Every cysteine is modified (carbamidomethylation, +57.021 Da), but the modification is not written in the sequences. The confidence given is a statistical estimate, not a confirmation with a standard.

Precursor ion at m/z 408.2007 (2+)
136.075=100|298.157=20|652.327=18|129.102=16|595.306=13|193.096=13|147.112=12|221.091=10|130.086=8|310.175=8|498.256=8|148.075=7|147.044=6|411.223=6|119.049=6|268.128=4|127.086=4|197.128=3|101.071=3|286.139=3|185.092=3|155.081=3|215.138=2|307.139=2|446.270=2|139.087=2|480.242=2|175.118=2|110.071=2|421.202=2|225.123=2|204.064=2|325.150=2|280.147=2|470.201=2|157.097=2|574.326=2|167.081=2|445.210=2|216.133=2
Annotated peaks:
| m/z | ion |
|---|---|
| 147.112 | y1 |
| 310.175 | y2 |
| 411.223 | y3 |
| 498.256 | y4 |
| 595.306 | y5 |
| 298.157 | y5++ |
| 652.327 | y6 |
| 221.091 | b2 |
| 129.102 | y1-H2O |
| 130.086 | y1-NH3 |
| 480.242 | y4-H2O |
| 193.096 | a2 |
| 127.086 | internal-GP-CO |
| 155.081 | internal-GP |
| 157.097 | internal-PS-CO |
| 167.081 | internal-PS-H2O |
| 185.092 | internal-PS |
| 268.128 | internal-PST-H2O |
| 286.139 | internal-PST |
| 136.075 | imm(Y) |
Peptide: YGPSTYK
Match probability: 99%
PTMs: none; Calculated monoisotopic mass: 814.3861 Da; Error: +0.9 ppm; Bond coverage: 6 of 6; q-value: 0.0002

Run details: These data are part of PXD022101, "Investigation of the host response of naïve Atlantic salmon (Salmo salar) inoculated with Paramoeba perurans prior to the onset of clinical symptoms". Sample species: Salmo salar. Proteolytic enzyme: trypsin. MS2 spectra: HCD, acquired on Q Exactive.